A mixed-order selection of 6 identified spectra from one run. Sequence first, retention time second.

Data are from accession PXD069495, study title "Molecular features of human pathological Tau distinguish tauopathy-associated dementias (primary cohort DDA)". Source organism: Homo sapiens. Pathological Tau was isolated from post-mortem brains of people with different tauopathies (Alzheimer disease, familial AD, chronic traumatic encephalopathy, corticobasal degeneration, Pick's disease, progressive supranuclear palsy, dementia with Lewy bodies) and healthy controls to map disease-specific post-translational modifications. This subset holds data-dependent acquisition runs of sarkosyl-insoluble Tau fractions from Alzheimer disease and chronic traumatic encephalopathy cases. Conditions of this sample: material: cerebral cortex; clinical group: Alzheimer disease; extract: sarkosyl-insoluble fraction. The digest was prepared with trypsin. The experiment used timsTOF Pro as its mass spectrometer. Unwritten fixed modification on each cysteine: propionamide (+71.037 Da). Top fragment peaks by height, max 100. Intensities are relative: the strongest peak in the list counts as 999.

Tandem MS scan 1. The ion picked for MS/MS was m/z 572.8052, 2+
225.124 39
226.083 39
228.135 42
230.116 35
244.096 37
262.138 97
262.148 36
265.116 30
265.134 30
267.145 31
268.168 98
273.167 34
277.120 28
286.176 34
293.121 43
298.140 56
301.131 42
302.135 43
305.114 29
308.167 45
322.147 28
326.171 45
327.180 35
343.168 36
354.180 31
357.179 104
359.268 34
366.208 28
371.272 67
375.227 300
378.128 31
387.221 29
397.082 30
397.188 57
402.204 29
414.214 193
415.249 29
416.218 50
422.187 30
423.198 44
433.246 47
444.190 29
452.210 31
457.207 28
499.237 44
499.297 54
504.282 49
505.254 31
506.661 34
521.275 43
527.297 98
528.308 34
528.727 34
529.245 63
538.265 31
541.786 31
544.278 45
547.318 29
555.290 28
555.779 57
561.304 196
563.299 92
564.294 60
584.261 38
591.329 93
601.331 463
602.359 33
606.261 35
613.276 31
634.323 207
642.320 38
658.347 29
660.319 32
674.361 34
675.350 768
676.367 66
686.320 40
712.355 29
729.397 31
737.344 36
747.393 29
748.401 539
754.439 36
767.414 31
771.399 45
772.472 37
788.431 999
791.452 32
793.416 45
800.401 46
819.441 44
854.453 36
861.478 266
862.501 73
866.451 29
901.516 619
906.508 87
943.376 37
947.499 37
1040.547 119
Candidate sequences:
- NEIINWLDK | 99%
Matched peaks: y6 = 788.431, y5 = 675.350, y7 = 901.516, y3 = 375.227, y4 = 561.304, internal INW = 414.214, b3 = 357.179, internal IINW = 527.297, y2 = 262.138, internal NWLD = 529.245, precursor-NH3^2+ = 564.294, y4-NH3 = 544.278, y6-NH3 = 771.399, b2-H2O = 226.083, b2 = 244.096, b7-NH3 = 866.451
Elution time: 66.0 minutes

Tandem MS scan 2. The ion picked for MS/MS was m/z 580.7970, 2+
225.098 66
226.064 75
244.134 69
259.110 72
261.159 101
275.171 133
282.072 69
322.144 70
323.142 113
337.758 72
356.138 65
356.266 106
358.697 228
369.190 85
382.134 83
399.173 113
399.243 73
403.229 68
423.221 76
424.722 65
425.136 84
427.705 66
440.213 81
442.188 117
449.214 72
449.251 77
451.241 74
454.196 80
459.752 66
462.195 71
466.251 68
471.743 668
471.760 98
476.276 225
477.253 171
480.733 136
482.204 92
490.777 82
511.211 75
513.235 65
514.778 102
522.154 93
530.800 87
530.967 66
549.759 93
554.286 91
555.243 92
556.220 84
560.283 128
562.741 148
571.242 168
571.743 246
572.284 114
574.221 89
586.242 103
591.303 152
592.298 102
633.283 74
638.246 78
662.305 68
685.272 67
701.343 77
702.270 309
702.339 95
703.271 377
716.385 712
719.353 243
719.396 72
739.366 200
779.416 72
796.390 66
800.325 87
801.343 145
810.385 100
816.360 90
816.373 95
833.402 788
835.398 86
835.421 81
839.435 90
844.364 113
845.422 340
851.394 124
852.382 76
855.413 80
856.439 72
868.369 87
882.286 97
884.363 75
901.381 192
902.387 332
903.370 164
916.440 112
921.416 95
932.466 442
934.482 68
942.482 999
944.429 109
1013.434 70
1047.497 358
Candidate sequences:
- LDVNQDSELK | 99%
Matched peaks: y7 = 833.402, y8 = 932.466, y9 = 1047.497, y6 = 719.353, y4 = 476.276, b8 = 901.381, y5 = 591.303, precursor-NH3^2+ = 572.284, y6-NH3 = 702.339, y7-NH3 = 816.373, y6-H2O = 701.343, b8-NH3 = 884.363
Elution time: 30.0 minutes

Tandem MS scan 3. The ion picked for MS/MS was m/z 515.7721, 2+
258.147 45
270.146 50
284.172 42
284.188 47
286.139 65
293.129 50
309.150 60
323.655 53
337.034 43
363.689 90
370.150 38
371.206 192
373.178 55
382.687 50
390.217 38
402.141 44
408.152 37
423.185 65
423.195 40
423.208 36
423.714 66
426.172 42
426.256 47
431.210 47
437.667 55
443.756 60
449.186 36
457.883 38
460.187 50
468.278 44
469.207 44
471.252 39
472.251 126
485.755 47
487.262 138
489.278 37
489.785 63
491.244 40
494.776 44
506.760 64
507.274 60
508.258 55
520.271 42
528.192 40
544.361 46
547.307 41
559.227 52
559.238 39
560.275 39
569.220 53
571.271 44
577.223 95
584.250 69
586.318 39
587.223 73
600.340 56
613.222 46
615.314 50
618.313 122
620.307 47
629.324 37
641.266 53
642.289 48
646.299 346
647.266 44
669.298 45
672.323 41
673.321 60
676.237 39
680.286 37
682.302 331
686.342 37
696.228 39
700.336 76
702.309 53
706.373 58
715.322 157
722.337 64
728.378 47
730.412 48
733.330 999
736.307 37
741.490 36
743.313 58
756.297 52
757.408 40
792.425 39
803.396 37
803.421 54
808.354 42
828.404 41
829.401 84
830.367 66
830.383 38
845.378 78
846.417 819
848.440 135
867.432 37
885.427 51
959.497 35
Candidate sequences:
- ALLSCTSHK | 99%
Matched peaks: y6 = 733.330, y7 = 846.417, y5 = 646.299, y3 = 371.206, y6-H2O = 715.322, y4 = 472.251, y7^2+ = 423.714, precursor-H2O^2+ = 506.760, y5^2+ = 323.655, y2 = 284.172, y7-H2O = 828.404, y8-H2O^2+ = 471.252, y8 = 959.497
Elution time: 5.5 minutes

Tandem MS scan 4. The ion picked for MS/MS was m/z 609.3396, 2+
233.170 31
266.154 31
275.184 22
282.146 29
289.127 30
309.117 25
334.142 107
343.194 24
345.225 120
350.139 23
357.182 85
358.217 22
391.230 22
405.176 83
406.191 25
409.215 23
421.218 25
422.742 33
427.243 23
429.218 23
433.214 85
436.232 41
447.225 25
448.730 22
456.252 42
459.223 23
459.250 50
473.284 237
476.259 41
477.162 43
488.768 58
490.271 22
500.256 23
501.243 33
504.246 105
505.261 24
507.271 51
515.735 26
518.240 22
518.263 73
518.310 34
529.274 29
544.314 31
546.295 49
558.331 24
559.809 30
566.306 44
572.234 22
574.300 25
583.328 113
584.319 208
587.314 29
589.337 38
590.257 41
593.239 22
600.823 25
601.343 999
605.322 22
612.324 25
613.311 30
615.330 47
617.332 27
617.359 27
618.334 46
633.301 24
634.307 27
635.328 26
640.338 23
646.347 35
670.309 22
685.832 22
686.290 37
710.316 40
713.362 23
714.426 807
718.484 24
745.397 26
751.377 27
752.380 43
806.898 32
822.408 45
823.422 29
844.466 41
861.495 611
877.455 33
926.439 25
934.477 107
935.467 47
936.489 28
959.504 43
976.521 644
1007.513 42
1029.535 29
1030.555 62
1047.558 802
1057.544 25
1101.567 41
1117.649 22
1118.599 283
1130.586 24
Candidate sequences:
- VAADFIQQGIR | 99%
Matched peaks: y5 = 601.343, y6 = 714.426, y9 = 1047.558, y8 = 976.521, y7 = 861.495, y10 = 1118.599, y4 = 473.284, y5-NH3 = 584.319, y3 = 345.225, internal ADF = 334.142, b5 = 504.246, b4 = 357.182, internal AADF = 405.176, y8^2+ = 488.768, y8-NH3 = 959.504, y4-NH3 = 456.252, y10-NH3 = 1101.567, y7-NH3 = 844.466, a6 = 589.337, y7-NH3^2+ = 422.742, y10^2+ = 559.809, b6 = 617.332, b7 = 745.397, internal ADFI = 447.225, precursor-NH3^2+ = 600.823
Elution time: 50.6 minutes

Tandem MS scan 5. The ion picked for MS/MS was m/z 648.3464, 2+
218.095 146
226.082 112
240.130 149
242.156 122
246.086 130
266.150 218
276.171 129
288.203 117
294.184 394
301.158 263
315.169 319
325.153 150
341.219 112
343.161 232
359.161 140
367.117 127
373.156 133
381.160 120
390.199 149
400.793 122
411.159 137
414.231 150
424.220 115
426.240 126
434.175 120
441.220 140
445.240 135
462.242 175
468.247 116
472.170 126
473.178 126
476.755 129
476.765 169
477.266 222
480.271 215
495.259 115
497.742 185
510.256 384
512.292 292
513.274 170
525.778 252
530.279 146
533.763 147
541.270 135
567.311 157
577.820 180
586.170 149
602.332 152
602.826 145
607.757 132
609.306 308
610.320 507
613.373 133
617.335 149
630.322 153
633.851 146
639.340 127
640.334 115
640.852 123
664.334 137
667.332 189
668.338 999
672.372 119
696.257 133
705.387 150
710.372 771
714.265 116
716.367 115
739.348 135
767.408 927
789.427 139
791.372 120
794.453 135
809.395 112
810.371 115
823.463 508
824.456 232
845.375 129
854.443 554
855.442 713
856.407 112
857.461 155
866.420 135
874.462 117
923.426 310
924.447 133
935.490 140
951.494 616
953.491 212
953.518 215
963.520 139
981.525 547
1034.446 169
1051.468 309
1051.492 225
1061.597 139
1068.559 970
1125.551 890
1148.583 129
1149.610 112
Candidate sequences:
- GAVSGTLTVTDFK | 99%
Matched peaks: y10 = 1068.559, y6 = 710.372, y9 = 981.525, y7 = 823.463, y2 = 294.184, y4 = 510.256, b4 = 315.169, y10-H2O^2+ = 525.778, y9-H2O = 963.520, y2-H2O = 276.171, precursor-H2O^2+ = 639.340, y11-H2O = 1149.610
Elution time: 52.2 minutes

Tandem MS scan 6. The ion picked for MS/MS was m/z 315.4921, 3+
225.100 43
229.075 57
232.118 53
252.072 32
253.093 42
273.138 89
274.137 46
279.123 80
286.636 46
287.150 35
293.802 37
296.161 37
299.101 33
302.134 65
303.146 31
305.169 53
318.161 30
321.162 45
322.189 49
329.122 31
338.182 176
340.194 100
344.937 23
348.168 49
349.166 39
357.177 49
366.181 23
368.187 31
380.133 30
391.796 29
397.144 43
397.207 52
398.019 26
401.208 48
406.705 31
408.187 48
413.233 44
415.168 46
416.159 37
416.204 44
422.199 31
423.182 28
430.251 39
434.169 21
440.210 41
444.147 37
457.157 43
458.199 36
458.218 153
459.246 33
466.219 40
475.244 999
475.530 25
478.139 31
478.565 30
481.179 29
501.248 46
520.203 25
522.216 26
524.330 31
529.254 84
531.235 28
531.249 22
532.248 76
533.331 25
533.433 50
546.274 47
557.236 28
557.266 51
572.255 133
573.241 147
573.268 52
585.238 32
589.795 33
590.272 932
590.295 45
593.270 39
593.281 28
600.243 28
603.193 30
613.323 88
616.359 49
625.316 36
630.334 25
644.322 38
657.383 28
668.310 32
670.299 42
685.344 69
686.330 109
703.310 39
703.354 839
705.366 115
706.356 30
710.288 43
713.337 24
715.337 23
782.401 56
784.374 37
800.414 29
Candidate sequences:
- SGPIDHYR | 99%
Matched peaks: y3 = 475.244, y4 = 590.272, y5 = 703.354, y2 = 338.182, y3-NH3 = 458.218, y4-NH3 = 573.241, y4-H2O = 572.255, y5-NH3 = 686.330, y5-H2O = 685.344, y6-H2O = 782.401, y4-H2O^2+ = 286.636, y2-NH3 = 321.162, internal DH-CO = 225.100, internal DH = 253.093, internal DHY = 416.159, y6 = 800.414, internal IDH = 366.181
Elution time: 6.2 minutes